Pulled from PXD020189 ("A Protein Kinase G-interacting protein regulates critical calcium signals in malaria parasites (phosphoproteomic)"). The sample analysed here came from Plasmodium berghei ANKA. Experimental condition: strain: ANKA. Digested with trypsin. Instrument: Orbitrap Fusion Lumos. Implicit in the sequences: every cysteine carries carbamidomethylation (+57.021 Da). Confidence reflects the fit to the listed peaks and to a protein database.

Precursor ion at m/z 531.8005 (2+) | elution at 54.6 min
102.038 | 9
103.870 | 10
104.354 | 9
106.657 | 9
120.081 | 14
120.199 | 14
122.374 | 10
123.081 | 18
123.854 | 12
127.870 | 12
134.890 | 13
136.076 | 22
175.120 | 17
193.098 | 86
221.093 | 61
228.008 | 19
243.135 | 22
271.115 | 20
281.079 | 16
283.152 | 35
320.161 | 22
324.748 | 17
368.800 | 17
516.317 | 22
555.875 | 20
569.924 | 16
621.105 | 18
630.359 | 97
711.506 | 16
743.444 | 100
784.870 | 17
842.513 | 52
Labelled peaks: imm. Y at 136.076 | y1 at 175.120 | a2 at 193.098 | b2 at 221.093 | internal IE at 243.135 | b3 at 320.161 | y4 at 516.317 | y5 at 630.359 | y6 at 743.444 | y7 at 842.513
Sequence: GYVINVIER
Posterior probability: 0.99
Modified residues: none
Molecular formula: C48H79N13O14
Calculated monoisotopic mass: 1061.5869 Da
Error: -0.5 ppm
Bonds covered: 5 of 8
Protein's organism: Plasmodium berghei
Observed mass: 1061.586 Da
Order taken from the database: G1-Y2, V6-E8